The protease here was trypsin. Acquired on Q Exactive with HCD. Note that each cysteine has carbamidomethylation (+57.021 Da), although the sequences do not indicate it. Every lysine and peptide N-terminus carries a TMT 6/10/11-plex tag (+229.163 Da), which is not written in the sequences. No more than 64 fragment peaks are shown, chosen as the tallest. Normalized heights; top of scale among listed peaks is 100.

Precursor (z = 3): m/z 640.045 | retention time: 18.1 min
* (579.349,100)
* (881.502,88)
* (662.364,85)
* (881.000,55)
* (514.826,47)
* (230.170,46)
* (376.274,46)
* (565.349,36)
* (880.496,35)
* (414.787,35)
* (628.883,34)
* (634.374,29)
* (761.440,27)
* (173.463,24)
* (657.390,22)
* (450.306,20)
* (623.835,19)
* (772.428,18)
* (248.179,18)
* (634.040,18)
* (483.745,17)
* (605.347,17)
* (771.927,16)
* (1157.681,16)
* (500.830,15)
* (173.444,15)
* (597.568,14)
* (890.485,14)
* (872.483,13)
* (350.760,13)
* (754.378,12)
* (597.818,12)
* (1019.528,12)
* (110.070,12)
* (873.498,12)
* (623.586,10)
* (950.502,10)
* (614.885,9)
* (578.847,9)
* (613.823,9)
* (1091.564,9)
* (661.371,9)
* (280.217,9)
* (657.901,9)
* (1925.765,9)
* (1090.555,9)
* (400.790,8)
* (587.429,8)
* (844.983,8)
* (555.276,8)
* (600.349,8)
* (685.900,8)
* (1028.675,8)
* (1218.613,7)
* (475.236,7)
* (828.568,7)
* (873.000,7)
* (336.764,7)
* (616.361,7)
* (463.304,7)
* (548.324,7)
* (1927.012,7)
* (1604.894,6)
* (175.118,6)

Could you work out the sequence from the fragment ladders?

Precursor at m/z 640.045 and 3+, hence neutral mass 1917.113 Da.

The y ions, taken from the C-terminus, build up from water plus a proton (19.018):
y1 376.274: +357.256 = K(+229.16)
y3 548.324: +172.050 = a gap, perhaps D + G
y4 605.347: +57.023 = G
y5 662.364: +57.017 = G
y6 761.440: +99.076 = V
y7 890.485: +129.045 = E
y8 1019.528: +129.043 = E
y9 1090.555: +71.027 = A
y10 1218.613: +128.058 = Q
Whole peptide (MH+) minus the last y ion: 699.51 = a gap, perhaps K(+229.16) + L/I, after taking off the terminal +229.16

b ladder as read from the N-terminus, with a proton (1.007) as the base:
b1 587.429: +586.422 = K(+229.16) with the terminal +229.16
b3 828.568: +241.139 = a gap, perhaps L/I + Q
b? 1157.681: +329.113 = residues left unassigned

b 587.429 plus y 1218.613 differs from the neutral mass plus two protons by 113.09 = L/I

Together the steps give KLQAEEVGG{172.050}K, with each open stretch written as its mass. L stands for leucine or isoleucine, which have the same mass.

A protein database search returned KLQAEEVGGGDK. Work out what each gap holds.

172.050: GD, 172.048 by calculation
Its calculated mass is 1917.114 Da, and the precursor gives 1917.113.

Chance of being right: 0.99
Annotation: {"b6(2+)": 579.349, "y5": 662.364, "b5(2+)": 514.826, "cleaved tag": 230.170, "y1": 376.274, "b3(2+)": 414.787, "b7(2+)": 628.883, "precursor-NH3(3+)": 634.374, "y6": 761.440, "b8(2+)": 657.390, "b4(2+)": 450.306, "b11(2+) M+1": 772.428, "precursor-H2O(3+)": 634.040, "y4": 605.347, "b11(2+)": 771.927, "b6": 1157.681, "y7": 890.485, "b2(2+)": 350.760, "y8": 1019.528, "y9 M+1": 1091.564, "y9": 1090.555, "b1": 587.429, "b9(2+)": 685.900, "y10": 1218.613, "b3": 828.568, "y3": 548.324}